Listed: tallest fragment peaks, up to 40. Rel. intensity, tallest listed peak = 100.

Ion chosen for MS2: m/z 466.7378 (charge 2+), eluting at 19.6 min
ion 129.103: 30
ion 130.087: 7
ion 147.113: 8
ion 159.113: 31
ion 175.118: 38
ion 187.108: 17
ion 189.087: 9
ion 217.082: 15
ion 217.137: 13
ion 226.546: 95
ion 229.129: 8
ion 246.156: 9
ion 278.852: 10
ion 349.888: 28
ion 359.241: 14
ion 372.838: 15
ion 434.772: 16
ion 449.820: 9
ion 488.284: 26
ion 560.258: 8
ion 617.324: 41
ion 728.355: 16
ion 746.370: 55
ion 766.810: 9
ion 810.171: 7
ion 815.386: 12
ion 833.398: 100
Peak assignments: 175.118 y1 +R | 246.156 y2 +A | 359.241 y3 +L | 488.284 y4 +E | 617.324 y5 +E | 746.370 y6 +E | 833.398 y7 +S | 187.108 b2 +VS | 229.129 y2-NH3 | 728.355 y6-H2O | 815.386 y7-H2O | 159.113 a2 | 189.087 internal SE-CO | 217.082 internal SE
Putative peptide: VSEEELAR
Match probability: 99%
Calculated mass: 931.4611 Da
Share of listed intensity explained: 61%
Backbone bonds with an ion: 7 of 7
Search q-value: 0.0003

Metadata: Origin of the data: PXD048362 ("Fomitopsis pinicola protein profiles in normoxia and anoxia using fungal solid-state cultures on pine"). The origin of the sample is Fomitopsis pinicola. Protease used: trypsin. Instrument | Orbitrap Exploris 480.